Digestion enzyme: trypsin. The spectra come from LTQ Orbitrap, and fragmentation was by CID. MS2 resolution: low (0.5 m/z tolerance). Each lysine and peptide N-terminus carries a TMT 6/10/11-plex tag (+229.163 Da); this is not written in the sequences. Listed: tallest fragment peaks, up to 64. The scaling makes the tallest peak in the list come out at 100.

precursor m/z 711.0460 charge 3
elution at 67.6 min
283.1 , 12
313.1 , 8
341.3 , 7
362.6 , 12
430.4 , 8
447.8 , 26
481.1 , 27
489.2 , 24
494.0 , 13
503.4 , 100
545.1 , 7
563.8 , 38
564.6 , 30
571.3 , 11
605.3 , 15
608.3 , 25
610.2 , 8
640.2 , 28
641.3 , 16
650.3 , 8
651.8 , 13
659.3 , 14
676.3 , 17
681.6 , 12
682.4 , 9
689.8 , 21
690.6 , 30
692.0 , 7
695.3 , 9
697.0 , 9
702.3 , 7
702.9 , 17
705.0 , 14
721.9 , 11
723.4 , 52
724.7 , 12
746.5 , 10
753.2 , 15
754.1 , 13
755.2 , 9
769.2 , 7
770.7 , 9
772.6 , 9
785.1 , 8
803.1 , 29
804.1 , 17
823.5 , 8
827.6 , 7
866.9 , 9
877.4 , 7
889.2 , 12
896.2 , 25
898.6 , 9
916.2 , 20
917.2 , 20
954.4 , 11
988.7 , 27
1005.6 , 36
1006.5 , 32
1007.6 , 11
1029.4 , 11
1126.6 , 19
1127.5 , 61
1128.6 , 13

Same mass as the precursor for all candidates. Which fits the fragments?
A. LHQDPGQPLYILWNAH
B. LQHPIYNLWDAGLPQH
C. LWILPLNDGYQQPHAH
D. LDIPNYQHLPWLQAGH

Pick A, LHQDPGQPLYILWNAH. The matched b and y ions number 19 for A, 6 for B, 3 for C and 3 for D.

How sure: 99%
Peak labels:
  503.4 b7²⁺
  563.8 y9²⁺
  608.3 b3 or b9²⁺
  640.2 y5
  689.8 b10²⁺
  695.3 a4
  723.4 b4
  746.5 b11²⁺
  803.1 b12²⁺
  877.4 b6
  896.2 b13²⁺
  988.7 b15²⁺
  1005.6 b7
  1126.6 y9